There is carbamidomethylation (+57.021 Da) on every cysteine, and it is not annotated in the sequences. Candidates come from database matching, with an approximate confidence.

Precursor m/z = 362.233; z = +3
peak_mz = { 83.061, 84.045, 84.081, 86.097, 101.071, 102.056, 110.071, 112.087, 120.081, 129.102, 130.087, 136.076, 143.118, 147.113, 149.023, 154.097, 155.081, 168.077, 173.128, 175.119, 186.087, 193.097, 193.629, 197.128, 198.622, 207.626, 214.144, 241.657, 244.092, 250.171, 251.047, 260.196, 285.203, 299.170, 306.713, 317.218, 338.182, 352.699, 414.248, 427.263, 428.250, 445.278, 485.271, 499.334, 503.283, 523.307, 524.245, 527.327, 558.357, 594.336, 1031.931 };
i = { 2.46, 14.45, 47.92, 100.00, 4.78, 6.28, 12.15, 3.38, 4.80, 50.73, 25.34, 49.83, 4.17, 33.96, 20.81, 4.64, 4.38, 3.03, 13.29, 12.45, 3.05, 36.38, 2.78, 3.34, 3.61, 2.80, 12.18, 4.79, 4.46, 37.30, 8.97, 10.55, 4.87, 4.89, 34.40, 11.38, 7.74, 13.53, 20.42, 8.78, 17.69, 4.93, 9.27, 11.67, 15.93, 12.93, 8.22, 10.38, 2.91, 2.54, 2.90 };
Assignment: RKEIIQGLK
Conf.: 0.99
Other candidates: nothing close
Modified residues: none; Elemental formula: C48H89N15O13; Theoretical neutral mass: 1083.6764 Da; Cleavages seen: 7 of 8; Protein: glutamine--fructose-6-phosphate transaminase (isomerizing) (DPMN_029945, A0A9D4RHL1); Observed mass: 1083.677 Da; Residues the ladder does not order: R1-K2
Annotation: 86.097 -> immonium L/I, 129.102 -> y1-H2O, 84.081 -> immonium K-NH3, 147.113 -> y1, 130.087 -> y1-NH3, 414.248 -> b3, 428.250 -> y4-NH3, 84.045 -> immonium E-H2O, 499.334 -> a4, 317.218 -> y3, 260.196 -> y2, 527.327 -> b4, 427.263 -> y4-H2O, 102.056 -> immonium E, 445.278 -> y4, 299.170 -> internal IQG, 285.203 -> b2, 101.071 -> immonium Q, 198.622 -> b3-H2O++, 112.087 -> immonium R-NH3, 558.357 -> y5, 207.626 -> b3++

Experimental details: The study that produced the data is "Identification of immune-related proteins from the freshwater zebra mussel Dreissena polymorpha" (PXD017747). Derived from Dreissena polymorpha. Protease used: trypsin. The data come from Q Exactive HF.